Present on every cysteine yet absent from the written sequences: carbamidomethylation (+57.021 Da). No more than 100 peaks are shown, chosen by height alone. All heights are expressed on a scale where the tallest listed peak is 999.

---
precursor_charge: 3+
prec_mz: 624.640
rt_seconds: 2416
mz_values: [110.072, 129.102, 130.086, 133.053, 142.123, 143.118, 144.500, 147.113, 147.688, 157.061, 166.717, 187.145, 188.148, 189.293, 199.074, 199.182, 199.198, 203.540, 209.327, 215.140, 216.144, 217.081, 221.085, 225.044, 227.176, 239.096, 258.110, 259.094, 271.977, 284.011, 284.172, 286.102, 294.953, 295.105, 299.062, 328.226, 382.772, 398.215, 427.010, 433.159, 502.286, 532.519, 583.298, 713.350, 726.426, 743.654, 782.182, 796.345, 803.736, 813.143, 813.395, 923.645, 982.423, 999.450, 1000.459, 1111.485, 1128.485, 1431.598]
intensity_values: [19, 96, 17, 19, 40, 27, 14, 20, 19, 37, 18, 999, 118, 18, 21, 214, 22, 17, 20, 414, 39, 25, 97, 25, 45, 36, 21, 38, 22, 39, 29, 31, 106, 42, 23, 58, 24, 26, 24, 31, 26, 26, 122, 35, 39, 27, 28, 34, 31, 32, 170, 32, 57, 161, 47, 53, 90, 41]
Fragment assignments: y1 +K 147.113, y2 +H 284.172, y3 +N 398.215, y5 +AN 583.298, y7 +TE 813.395, y9 +GE 999.450, y10 +E 1128.485, y13 +SSE 1431.598, b2 +TI 215.140, b3 +L 328.226, y1-18 129.102, y1-17 130.086, y9-17 982.423, a2 187.145, internal IL-28 199.182, internal SE 217.081, internal IL 227.176, internal EE 259.094, internal SSEE 433.159, imm(H) 110.072, a2 iso1 188.148, b2 iso1 216.144, y9 iso1 1000.459
Match: TILISSEEGETEANNHK
Certainty: very high
Also possible: nothing close
PTMs: none
Elemental formula: C77H126N22O32
Monoisotopic mass: 1870.8908 Da
Bond coverage: 10 of 16
Order taken from the database: T1-I2, S5-E7, G9-E10, T11-E12, A13-N14

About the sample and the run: organism=Homo sapiens. The peptide ions were fragmented by HCD.